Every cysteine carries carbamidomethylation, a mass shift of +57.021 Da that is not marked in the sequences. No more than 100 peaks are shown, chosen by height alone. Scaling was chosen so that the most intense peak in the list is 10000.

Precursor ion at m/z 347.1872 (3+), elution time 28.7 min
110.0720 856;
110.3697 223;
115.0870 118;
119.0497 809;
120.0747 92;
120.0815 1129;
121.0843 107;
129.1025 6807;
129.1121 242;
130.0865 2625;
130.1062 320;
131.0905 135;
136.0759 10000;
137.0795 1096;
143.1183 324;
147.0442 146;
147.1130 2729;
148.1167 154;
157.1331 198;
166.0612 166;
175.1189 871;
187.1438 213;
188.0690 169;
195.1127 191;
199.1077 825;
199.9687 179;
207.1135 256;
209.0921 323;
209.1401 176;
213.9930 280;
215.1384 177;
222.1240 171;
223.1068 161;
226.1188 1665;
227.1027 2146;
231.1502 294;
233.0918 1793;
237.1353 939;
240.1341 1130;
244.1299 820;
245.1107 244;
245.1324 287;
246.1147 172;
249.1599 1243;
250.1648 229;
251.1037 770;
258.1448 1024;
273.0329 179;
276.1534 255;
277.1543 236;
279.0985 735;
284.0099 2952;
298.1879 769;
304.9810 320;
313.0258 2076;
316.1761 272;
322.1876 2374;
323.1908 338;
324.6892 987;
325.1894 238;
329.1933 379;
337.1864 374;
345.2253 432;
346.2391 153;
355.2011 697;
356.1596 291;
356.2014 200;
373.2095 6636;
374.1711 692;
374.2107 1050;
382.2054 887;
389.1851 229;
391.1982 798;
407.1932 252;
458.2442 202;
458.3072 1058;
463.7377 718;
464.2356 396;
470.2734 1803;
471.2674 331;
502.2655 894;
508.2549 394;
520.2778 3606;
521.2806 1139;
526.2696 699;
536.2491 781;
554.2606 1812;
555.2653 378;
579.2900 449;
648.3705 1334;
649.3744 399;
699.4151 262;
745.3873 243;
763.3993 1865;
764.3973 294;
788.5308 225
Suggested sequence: IYDKFPEK
ID confidence: near certain
Calculated monoisotopic mass: 1038.5386 Da; Share of listed intensity explained: 67%; Backbone bonds with an ion: 7 of 7; Order not shown by the fragments: none
Matched peaks: imm F = 120.0815 | imm F 13C = 121.0843 | y1-H2O = 129.1025 | y1-NH3 = 130.0865 | y1-H2O 13C = 130.1062 | y1-NH3 13C = 131.0905 | imm Y = 136.0759 | imm Y 13C = 137.0795 | y1 = 147.1130 | y1 13C = 148.1167 | int PE-CO = 199.1077 | int PE-H2O = 209.0921 | int PE = 227.1027 | int DK = 244.1299 | int DK 13C = 245.1324 | a2 = 249.1599 | a2 13C = 250.1648 | int YD-CO = 251.1037 | y2-H2O = 258.1448 | y2 = 276.1534 | int YD = 279.0985 | y5-NH3^2 = 316.1761 | y5^2 = 324.6892 | y5^2 13C = 325.1894 | y3-H2O = 355.2011 | y3-H2O 13C = 356.2014 | y3 = 373.2095 | b3-H2O = 374.1711 | y3 13C = 374.2107 | y6^2 = 382.2054 | int DKF = 391.1982 | int YDK = 407.1932 | y7^2 = 463.7377 | y7^2 13C = 464.2356 | b4-H2O = 502.2655 | b4 = 520.2778 | b4 13C = 521.2806 | int YDKF = 554.2606 | int YDKF 13C = 555.2653 | y5 = 648.3705 | y5 13C = 649.3744 | y6-H2O = 745.3873 | y6 = 763.3993 | y6 13C = 764.3973

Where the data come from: The biological material was derived from Homo sapiens. Method used for fragmentation: HCD.